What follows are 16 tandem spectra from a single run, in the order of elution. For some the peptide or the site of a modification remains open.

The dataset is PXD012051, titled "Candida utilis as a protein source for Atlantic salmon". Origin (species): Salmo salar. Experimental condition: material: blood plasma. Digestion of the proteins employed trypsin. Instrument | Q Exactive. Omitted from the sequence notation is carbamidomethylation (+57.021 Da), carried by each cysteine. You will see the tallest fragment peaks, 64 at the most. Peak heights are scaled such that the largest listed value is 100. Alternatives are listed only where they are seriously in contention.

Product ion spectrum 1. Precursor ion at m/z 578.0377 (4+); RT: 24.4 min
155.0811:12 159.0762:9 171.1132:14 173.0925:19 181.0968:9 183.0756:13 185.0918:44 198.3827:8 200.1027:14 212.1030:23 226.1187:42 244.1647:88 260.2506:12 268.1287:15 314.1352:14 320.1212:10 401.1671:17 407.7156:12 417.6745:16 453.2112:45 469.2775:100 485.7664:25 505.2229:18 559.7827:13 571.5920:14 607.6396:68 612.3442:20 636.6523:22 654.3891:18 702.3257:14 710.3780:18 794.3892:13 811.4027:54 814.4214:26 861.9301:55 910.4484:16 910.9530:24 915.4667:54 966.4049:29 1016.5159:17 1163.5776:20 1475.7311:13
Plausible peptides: {"QTTASPTSDKQFTTCGKPQPK at M+1": 0.99}
Interpreted peaks: int. TA-H2O 155.0811, int. AS 159.0762, int. TA 173.0925, int. SP 185.0918, b2-H2O 212.1030, int. PQ 226.1187, y2 244.1647, b3-NH3 314.1352, int. PTSD 401.1671, y7^2 407.7156, y4 469.2775, y6 654.3891, y12^2 710.3780, y14^2 811.4027, y7 814.4214, y15^2 861.9301, y16^2 910.4484, y16^2 M+1 910.9530, y8 915.4667, y9 1016.5159, y10 1163.5776

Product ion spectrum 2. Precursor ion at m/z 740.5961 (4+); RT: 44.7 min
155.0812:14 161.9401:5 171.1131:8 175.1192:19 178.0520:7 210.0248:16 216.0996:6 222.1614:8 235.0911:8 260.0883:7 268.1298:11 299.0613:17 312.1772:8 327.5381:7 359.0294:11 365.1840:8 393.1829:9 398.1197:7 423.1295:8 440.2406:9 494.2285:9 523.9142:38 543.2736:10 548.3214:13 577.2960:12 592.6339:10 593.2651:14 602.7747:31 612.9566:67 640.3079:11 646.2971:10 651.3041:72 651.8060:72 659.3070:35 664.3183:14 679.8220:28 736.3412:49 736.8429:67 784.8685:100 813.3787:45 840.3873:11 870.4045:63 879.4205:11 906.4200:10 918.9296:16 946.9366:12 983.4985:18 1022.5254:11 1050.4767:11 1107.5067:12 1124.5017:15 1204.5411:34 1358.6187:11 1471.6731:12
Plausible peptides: {"GLSGDLGPEGPSGPP[Oxidation]GPP[Oxidation]GPPGSGGGQSHQHR": 0.70}
Interpreted peaks: int. GP 155.0812, b2 171.1131, y1 175.1192, int. SGD 260.0883, int. GPP[Oxidation] 268.1298, y2 312.1772, y3 440.2406, b6 543.2736, y4 577.2960, y12^2 602.7747, y13^2 651.3041, y13^2 M+1 651.8060, y5 664.3183, y14^2 679.8220, y15^2 736.3412, y15^2 M+1 736.8429, y16^2 784.8685, y17^2 813.3787, y8 906.4200, y20^2 946.9366, y10 1050.4767, y11 1107.5067, b13 1124.5017, y12 1204.5411, y14 1358.6187, y15 1471.6731

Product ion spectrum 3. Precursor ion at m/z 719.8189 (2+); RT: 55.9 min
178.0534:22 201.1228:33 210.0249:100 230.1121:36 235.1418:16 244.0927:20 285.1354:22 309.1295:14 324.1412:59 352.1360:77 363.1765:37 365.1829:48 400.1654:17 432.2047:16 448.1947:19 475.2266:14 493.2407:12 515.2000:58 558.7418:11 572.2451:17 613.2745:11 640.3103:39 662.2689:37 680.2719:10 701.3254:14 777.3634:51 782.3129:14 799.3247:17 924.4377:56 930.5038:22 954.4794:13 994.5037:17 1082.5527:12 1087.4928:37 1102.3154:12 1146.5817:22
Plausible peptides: {"[Carbamyl]-GNHYFHFQSMK": 0.85}
Interpreted peaks: int. FH 285.1354, a3 324.1412, b3 352.1360, y3 365.1829, b6^2 400.1654, int. FHF 432.2047, int. HYF 448.1947, y4-H2O 475.2266, y4 493.2407, b4 515.2000, b9-H2O^2 572.2451, y5 640.3103, b5 662.2689, y6 777.3634, b6-NH3 782.3129, b6 799.3247, y7 924.4377, y8 1087.4928

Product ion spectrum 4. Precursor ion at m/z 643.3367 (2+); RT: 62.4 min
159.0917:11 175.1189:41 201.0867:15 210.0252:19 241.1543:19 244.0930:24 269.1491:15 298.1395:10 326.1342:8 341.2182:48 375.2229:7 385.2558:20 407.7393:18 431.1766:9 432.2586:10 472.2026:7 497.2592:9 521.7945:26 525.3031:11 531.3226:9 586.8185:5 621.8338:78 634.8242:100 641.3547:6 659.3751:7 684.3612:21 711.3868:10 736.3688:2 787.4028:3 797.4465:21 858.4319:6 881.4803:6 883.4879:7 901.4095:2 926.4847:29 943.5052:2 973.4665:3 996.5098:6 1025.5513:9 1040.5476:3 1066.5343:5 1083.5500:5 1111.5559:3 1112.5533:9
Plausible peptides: {"[Carbamyl]-AEVELCRPLR": 0.85}
Interpreted peaks: y1 175.1189, b2 244.0930, y3 385.2558, y6^2 407.7393, b4 472.2026, y8^2 521.7945, parent-NH3^2 634.8242, y5-NH3 684.3612, y6-NH3 797.4465, y7-NH3 926.4847, y7 943.5052, y8-NH3 1025.5513, b9 1111.5559

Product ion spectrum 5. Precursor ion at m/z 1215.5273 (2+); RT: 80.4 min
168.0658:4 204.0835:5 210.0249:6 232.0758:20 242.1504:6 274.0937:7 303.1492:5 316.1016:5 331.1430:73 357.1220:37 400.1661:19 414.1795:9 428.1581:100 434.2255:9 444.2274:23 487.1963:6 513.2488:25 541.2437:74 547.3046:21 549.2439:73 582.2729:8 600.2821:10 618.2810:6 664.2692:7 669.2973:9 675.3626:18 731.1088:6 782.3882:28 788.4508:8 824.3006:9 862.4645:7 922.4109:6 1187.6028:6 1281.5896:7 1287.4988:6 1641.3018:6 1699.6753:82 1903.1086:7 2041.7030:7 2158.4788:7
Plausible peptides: {"CAVISSIPGGNSSTFQCN[Deamidated]GMEGR": 0.90}
Interpreted peaks: b2 232.0758, a3 303.1492, b3 331.1430, b4 444.2274, b5-H2O 513.2488, y5 549.2439, b6-H2O 600.2821, y6 664.2692, y7 824.3006, y11 1287.4988, y16 1699.6753

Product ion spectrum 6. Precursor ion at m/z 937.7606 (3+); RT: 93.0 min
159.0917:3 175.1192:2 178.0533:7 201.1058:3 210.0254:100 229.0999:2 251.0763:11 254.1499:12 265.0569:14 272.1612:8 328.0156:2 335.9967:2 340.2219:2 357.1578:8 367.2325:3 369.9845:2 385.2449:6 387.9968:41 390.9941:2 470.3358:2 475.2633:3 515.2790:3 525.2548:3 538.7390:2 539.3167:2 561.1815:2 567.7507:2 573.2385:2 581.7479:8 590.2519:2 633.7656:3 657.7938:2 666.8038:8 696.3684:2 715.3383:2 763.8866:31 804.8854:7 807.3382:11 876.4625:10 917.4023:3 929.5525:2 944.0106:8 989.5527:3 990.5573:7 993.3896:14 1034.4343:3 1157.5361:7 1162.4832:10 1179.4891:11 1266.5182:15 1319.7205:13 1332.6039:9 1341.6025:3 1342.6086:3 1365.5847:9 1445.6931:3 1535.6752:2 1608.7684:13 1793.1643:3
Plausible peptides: {"SPDDNRWYQIGIVSWGEGCDRDGK at M+1": 0.90}
Interpreted peaks: W immonium 159.0917, y4 475.2633, b9-NH3^2 573.2385, b9^2 581.7479, y10^2 590.2519, y11^2 633.7656, b11-H2O^2 657.7938, b11^2 666.8038, b13-H2O^2 763.8866, y7 807.3382, y9 993.3896, b8 1034.4343, b9 1162.4832, y10 1179.4891, y11 1266.5182, b11 1332.6039, y12 1365.5847, b12 1445.6931, y14 1535.6752

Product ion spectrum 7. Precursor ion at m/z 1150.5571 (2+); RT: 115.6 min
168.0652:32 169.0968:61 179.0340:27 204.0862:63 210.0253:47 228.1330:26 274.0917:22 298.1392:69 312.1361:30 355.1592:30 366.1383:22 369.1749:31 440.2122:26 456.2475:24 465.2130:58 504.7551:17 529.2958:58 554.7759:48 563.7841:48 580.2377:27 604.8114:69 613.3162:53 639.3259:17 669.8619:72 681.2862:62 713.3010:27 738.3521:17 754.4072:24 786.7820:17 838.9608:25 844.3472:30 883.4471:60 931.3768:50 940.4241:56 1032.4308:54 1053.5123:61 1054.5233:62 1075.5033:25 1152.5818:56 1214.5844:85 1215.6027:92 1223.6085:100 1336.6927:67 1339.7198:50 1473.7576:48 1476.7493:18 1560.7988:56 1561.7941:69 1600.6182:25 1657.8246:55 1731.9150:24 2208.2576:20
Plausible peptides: {"MGTFMGLSHLAVINLSGSCFR at M+2": 0.90}
Interpreted peaks: y6 713.3010, y8 940.4241, y9 1053.5123, y9 M+1 1054.5233, b10 1075.5033, y10 1152.5818, y11 1223.6085, y12 1336.6927, y13 1473.7576, y14 1560.7988, y14 M+1 1561.7941

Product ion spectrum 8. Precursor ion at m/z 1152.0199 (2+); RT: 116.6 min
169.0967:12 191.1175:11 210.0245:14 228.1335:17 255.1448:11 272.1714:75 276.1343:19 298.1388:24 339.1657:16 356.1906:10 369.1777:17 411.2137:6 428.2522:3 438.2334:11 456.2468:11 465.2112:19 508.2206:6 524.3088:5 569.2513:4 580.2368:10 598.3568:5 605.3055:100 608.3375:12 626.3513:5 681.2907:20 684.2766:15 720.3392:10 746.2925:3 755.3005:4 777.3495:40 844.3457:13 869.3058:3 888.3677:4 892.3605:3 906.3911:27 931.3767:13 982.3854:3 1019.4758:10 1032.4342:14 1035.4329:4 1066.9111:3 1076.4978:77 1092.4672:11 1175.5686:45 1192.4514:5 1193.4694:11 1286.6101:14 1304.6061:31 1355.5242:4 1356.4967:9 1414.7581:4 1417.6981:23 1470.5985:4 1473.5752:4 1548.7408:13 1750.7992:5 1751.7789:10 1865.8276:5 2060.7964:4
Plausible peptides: {"AFGYNSDMLEVGIEGN[Deamidated]GFEPR": 0.99}
Interpreted peaks: a2 191.1175, y2-NH3 255.1448, y2 272.1714, b3 276.1343, y5 605.3055, y6 720.3392, b7 755.3005, y7 777.3495, b8-NH3 869.3058, y8 906.3911, b9-NH3 982.3854, y9 1019.4758, y10 1076.4978, y11 1175.5686, y12-H2O 1286.6101, y12 1304.6061, y13 1417.6981, y14 1548.7408, y16 1750.7992

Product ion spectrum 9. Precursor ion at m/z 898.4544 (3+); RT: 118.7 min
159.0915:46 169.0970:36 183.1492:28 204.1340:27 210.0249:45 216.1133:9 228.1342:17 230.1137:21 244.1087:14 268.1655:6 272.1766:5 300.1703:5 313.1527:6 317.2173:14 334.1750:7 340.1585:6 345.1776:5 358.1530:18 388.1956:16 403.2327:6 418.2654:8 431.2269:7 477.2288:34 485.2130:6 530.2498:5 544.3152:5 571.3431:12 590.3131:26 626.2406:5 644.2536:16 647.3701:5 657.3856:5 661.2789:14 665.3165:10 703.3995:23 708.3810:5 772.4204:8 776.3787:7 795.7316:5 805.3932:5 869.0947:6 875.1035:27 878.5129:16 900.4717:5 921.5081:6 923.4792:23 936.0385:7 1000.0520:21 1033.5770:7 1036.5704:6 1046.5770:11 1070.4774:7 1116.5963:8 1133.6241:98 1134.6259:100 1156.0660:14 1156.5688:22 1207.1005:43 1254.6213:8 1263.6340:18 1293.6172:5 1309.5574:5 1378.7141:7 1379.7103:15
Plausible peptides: {"TCHTGKGRTAGWNMPLGYLIDQSK at M+2": 0.85}
Interpreted peaks: W immonium 159.0915, y4-H2O^2 230.1137, int. PLG 268.1655, int. LGY 334.1750, y3-NH3 345.1776, int. GWN 358.1530, int. PLGY 431.2269, y4 477.2288, int. PLGYL 544.3152, y5 590.3131, y6 703.3995, y8 923.4792, y9 1036.5704, y10-NH3 1116.5963, y10 1133.6241, y10 M+1 1134.6259, b21-H2O^2 1156.5688, y22-NH3^2 1207.1005, y12 1378.7141, y12 M+1 1379.7103

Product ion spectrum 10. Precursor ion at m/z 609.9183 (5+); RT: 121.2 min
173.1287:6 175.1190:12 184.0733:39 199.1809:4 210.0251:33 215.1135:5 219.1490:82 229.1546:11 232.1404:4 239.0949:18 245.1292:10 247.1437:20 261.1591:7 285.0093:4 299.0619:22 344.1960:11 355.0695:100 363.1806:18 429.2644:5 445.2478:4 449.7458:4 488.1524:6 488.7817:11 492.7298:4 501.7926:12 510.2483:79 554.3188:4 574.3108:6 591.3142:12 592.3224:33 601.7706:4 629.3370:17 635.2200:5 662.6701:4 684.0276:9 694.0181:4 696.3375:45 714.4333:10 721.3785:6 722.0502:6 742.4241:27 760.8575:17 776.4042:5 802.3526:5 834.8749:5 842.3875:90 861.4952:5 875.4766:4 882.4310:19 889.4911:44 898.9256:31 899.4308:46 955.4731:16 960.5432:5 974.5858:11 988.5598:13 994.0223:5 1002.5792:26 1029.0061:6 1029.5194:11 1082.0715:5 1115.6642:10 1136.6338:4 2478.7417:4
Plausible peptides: {"FVIDRPFLFLIYEHRTDCLVFMGR at M+1": 0.99}
Interpreted peaks: y1 175.1190, y2-NH3 215.1135, a2 219.1490, y2 232.1404, int. PF 245.1292, b2 247.1437, int. FL 261.1591, y3 363.1806, y4 510.2483, y11^2 696.3375, y12^2 760.8575, y13^2 842.3875, b7 875.4766, y7 882.4310, y14^2 898.9256, y14^2 M+1 899.4308, y15^2 955.4731, b8 988.5598, y16^2 1029.0061, b17^2 1082.0715

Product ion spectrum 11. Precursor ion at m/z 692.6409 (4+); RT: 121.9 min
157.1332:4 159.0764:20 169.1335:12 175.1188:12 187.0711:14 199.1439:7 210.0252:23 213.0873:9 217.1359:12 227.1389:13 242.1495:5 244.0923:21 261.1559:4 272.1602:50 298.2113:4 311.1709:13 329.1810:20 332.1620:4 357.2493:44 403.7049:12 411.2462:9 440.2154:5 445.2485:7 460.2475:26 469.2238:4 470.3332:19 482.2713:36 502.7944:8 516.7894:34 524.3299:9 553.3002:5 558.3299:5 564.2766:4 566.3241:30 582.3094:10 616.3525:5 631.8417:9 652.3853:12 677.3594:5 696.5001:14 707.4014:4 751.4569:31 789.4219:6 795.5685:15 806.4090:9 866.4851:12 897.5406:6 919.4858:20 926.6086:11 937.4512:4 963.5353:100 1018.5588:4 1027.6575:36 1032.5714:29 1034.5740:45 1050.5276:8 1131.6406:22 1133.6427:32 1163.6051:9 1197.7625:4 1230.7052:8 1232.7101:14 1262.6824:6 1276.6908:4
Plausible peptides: {"SAIMPEVTHLELLVVVAPDVQLVHR at M+2": 0.99}
Interpreted peaks: b2 159.0764, y1 175.1188, b3 272.1602, int. VVV 298.2113, y3 411.2462, int. PDVQ 440.2154, y8^2 482.2713, y4 524.3299, int. PDVQL 553.3002, int. PEVTH 564.2766, y5 652.3853, int. PEVTHL 677.3594, y6 751.4569, y7 866.4851, y8 963.5353, y9 1034.5740, y10 1133.6427, y11 1232.7101

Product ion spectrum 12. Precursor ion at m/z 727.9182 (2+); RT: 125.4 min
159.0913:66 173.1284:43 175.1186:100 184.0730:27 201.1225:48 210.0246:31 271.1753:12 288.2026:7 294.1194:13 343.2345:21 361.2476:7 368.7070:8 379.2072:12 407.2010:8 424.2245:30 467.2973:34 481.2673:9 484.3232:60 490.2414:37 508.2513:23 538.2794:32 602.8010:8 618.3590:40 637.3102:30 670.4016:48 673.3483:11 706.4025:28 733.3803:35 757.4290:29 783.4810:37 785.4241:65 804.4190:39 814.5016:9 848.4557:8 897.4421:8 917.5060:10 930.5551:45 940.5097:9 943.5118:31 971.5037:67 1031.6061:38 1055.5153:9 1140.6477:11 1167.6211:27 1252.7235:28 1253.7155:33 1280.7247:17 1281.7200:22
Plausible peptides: {"RN[Ammonia-loss]GITFLWPVLR": 0.65}
Interpreted peaks: W immonium 159.0913, y1 175.1186, y2-NH3 271.1753, y2 288.2026, b3-NH3 294.1194, b4-NH3 407.2010, b4 424.2245, y4-NH3 467.2973, y4 484.3232, b5-NH3 508.2513, y5 670.4016, a7 757.4290, y6 783.4810, b7 785.4241, y7 930.5551, a8 943.5118, b8 971.5037, y8 1031.6061, b10 1167.6211, a11 1252.7235, b11 1280.7247, y11-NH3 1281.7200

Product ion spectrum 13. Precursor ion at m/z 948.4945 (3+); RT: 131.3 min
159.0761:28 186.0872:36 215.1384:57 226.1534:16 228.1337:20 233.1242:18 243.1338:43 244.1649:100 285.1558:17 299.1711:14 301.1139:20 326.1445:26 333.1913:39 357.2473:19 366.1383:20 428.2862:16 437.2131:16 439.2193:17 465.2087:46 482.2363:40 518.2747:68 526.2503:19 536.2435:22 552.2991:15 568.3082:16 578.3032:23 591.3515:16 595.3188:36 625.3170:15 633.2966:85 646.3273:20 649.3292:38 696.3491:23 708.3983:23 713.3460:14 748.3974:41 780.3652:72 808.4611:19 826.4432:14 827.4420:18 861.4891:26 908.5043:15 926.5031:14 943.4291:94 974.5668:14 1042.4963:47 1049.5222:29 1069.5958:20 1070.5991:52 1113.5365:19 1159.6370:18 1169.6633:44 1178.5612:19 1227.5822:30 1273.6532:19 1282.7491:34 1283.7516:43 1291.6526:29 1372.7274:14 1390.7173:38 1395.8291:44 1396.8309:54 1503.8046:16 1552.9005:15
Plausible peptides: {"ELVDSVPAHTELVLLNAVYFN[Deamidated]GQWK": 0.99}
Interpreted peaks: int. NA 186.0872, a2 215.1384, int. LN 228.1337, b2 243.1338, int. NAV 285.1558, int. LNA 299.1711, int. N[Deamidated]GQ 301.1139, y2 333.1913, b4-H2O 439.2193, y4 518.2747, b5-H2O 526.2503, int. PAHTE 536.2435, b6-H2O 625.3170, y5 633.2966, b12^2 646.3273, int. PAHTEL 649.3292, y6 780.3652, y7 943.4291, y8 1042.4963, b10 1049.5222, y9 1113.5365, b11 1178.5612, y10 1227.5822, b12-H2O 1273.6532, b12 1291.6526, b13 1390.7173, b14 1503.8046

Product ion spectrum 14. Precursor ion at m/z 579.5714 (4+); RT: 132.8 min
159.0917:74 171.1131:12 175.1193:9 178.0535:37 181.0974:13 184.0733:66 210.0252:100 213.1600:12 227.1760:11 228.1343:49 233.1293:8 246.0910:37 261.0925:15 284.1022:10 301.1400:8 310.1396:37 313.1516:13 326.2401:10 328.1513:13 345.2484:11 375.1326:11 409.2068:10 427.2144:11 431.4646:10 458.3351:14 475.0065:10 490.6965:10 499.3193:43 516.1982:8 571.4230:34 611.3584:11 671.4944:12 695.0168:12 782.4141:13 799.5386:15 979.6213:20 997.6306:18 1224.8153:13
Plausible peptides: {"LNVQTTWNMEVPTEVLLVVK at M+2": 0.90}
Interpreted peaks: W immonium 159.0917, b2 228.1343, int. PTE-H2O 310.1396, int. PTE 328.1513, y3 345.2484, int. NME 375.1326, y4 458.3351, y9^2 499.3193, y5 571.4230, y7 799.5386, y9-H2O 979.6213, y9 997.6306

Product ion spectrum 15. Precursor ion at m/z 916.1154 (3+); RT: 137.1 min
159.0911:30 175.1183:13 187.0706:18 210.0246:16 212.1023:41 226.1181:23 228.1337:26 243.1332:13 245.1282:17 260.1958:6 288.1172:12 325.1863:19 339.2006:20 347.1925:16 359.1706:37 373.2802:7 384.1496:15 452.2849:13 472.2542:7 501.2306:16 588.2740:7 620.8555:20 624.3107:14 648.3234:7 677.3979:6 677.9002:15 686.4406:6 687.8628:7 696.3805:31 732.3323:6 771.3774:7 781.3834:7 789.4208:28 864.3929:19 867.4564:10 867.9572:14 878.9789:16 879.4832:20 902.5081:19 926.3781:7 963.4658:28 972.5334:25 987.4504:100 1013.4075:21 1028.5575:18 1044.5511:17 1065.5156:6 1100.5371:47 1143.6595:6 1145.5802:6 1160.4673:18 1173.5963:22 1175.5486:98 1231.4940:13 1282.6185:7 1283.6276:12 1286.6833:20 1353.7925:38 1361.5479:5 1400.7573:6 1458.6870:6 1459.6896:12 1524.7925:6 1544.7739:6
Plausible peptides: {"RAED[Dehydrated]GIFTDIPFNIPDVSEMGVWR": 0.30, "RAE[Dehydrated]DGIFTDIPFNIPDVSEMGVWR": 0.10}
Localization is not certain.
Interpreted peaks (first sequence): W immonium 159.0911, y1 175.1183, int. NIP 325.1863, int. PFN 359.1706, int. IPFN 472.2542, y10^2 588.2740, b6 624.3107, y5 648.3234, b7 771.3774, y7 864.3929, y8 963.4658, b9 987.4504, b10 1100.5371, y10 1175.5486, b13 1458.6870

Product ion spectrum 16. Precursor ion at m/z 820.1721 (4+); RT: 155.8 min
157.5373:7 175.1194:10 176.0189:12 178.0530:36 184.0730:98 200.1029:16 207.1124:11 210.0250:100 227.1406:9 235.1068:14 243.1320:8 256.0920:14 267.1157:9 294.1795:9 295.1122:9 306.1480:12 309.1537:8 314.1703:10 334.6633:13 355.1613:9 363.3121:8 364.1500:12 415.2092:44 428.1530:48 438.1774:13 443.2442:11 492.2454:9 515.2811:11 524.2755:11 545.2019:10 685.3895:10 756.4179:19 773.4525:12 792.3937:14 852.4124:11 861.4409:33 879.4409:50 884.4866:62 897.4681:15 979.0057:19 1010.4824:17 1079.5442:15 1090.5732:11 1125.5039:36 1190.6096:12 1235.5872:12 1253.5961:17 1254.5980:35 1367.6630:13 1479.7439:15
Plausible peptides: {"GSELKGIAQYAAMYAEILLKDMPTQFMQK at M+2": 0.90}
Interpreted peaks: b3-H2O 256.0920, int. AEI 314.1703, int. YAE 364.1500, b5 515.2811, b10^2 524.2755, b7 685.3895, b8 756.4179, y14^2 861.4409, y7 879.4409, b9 884.4866, y8 1010.4824, y18^2 1079.5442, y9 1125.5039, b22-NH3^2 1190.6096, y10-H2O 1235.5872, y10 1253.5961, y10 M+1 1254.5980, y12 1479.7439